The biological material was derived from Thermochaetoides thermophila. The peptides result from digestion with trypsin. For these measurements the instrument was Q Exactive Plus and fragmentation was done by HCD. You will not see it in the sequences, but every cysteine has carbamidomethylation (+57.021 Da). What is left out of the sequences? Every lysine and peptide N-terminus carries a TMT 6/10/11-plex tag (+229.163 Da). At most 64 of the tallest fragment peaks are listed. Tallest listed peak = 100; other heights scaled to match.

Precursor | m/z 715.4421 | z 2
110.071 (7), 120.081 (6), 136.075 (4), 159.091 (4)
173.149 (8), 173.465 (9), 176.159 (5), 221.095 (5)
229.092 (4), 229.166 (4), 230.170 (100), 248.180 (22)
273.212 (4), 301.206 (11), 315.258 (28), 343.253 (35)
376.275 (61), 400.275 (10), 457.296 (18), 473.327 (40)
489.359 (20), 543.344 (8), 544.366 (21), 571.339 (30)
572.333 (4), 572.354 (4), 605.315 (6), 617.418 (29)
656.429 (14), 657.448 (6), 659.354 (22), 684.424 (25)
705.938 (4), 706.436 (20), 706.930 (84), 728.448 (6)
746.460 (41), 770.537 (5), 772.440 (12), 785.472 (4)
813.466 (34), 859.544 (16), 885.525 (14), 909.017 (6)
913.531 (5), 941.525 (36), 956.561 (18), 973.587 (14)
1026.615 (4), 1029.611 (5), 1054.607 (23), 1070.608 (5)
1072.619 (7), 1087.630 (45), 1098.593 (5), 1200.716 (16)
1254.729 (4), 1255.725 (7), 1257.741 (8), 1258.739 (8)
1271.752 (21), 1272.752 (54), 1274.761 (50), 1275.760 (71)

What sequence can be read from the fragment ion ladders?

The 2+ precursor ion, m/z 715.4421, has neutral mass 1428.870 Da.

In the y series, reading runs from the C-terminus and begins at water plus a proton (19.018):
y1 376.275: +357.257 = K(+229.16)
y2 489.359: +113.084 = L/I
y3 617.418: +128.059 = Q
y4 746.460: +129.042 = E
y5 859.544: +113.084 = L/I
y6 973.587: +114.043 = N
y7 1087.630: +114.043 = N
What remains between the final y ion and the whole peptide (MH+)? 342.25 = L/I with the terminal +229.16

The b ladder begins at 1.007 (a proton) and is read from the N-terminus:
b1 343.253: +342.246 = L/I with the terminal +229.16
b2 457.296: +114.043 = N
b3 571.339: +114.043 = N
b4 684.424: +113.085 = L/I
b5 813.466: +129.042 = E
b6 941.525: +128.059 = Q
b7 1054.607: +113.082 = L/I
What remains between the final b ion and the whole peptide (MH+, less water)? 357.26 = K(+229.16)

The matching peptide is INNIEQIK; 1428.871 Da is its calculated mass. The steps do not tell L from I, so the letters chosen there are not shown by the ladders.

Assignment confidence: 0.99
Annotation:
229.092,NN internal
230.170,whole tag
315.258,a1
343.253,b1
376.275,y1
457.296,b2
489.359,y2
543.344,a3
571.339,b3
617.418,y3
656.429,a4
684.424,b4
706.436,parent-18^2
706.930,parent-17^2
728.448,y4-18
746.460,y4
785.472,a5
813.466,b5
859.544,y5
913.531,a6
941.525,b6
956.561,y6-17
973.587,y6
1026.615,a7
1054.607,b7
1070.608,y7-17
1087.630,y7